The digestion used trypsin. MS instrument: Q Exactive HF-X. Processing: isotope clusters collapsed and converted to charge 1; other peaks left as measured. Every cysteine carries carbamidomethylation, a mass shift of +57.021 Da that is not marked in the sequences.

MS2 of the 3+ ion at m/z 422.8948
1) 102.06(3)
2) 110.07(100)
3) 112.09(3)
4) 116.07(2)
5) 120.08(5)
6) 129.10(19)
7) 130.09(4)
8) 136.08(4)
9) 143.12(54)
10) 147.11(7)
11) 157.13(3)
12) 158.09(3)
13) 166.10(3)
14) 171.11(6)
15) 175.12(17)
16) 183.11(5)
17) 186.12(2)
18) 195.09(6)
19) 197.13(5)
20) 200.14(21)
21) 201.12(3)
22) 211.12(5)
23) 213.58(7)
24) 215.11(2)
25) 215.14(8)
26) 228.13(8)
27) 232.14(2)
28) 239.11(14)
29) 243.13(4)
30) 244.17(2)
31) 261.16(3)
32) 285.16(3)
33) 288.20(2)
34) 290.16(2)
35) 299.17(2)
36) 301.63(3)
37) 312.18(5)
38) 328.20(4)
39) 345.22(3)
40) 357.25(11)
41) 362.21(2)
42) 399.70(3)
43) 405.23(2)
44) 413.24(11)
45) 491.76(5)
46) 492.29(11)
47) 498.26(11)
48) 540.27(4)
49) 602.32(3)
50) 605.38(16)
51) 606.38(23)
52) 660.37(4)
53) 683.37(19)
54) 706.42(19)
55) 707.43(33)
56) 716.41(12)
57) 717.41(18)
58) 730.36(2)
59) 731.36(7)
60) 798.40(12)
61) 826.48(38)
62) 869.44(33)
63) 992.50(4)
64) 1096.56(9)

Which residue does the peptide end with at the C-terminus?
R, that is, arginine.

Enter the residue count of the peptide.
It contains 11 residues.

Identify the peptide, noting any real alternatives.
GINLADGKWHR
How sure: high, 99%

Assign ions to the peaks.
mz,ion
175.12,y1
312.18,y2
498.26,y3
683.37,y5
798.40,y6
399.70,y6++
869.44,y7
491.76,y8++
1096.56,y9
171.11,b2
285.16,b3
158.09,y1-NH3
540.27,y9-NH3++
143.12,a2
186.12,int GK
200.14,int IN-CO
228.13,int IN
299.17,int NLA
110.07,imm. H
112.09,imm. R-NH3